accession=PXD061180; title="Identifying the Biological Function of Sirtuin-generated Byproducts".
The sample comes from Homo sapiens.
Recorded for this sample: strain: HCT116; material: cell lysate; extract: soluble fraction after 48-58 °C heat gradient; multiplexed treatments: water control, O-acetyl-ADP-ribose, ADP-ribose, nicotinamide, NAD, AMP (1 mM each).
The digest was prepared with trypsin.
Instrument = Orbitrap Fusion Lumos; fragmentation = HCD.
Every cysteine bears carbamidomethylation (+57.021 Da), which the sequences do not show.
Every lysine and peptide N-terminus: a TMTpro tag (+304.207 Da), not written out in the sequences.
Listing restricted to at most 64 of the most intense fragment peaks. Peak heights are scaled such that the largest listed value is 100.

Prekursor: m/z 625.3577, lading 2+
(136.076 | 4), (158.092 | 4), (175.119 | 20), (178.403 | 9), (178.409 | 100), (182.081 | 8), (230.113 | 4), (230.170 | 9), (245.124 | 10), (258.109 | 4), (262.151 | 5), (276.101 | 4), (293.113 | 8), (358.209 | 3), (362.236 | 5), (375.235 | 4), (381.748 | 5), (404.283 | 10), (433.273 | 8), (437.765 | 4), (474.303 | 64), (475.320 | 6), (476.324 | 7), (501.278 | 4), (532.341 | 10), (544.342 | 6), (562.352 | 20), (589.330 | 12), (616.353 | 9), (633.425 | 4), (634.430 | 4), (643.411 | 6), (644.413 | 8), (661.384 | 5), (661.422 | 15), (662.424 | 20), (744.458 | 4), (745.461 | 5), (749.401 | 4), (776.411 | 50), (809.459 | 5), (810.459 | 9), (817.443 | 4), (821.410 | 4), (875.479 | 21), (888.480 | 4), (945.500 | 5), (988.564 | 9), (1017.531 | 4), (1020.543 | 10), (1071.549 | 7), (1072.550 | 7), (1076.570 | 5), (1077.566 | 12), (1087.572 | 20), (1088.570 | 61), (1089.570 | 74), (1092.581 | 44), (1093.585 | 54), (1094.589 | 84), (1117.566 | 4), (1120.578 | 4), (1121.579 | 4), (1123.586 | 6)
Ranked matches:
  GAVEDVISR [0.99]
Mods: only the fixed ones | Molecular formula: C47[13C]7H93N13[15N]2O18 | Calculated mass: 1248.6999 Da | Error: +0.8 ppm | Backbone bonds with an ion: 8 of 8 | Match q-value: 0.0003 | Source protein: NF-kappa-B-repressing factor (NKRF, O15226) | Species: Homo sapiens | Stretches of unproven order: none
What each peak is: 175.119 [y1] | 262.151 [y2] | 375.235 [y3] | 474.303 [y4] | 589.330 [y5] | 817.443 [y7] | 888.480 [y8] | 362.236 [b1] | 433.273 [b2] | 532.341 [b3] | 661.384 [b4] | 776.411 [b5] | 875.479 [b6] | 988.564 [b7] | 158.092 [y1-NH3] | 245.124 [y2-NH3] | 358.209 [y3-NH3] | 616.353 [parent-H2O^2+]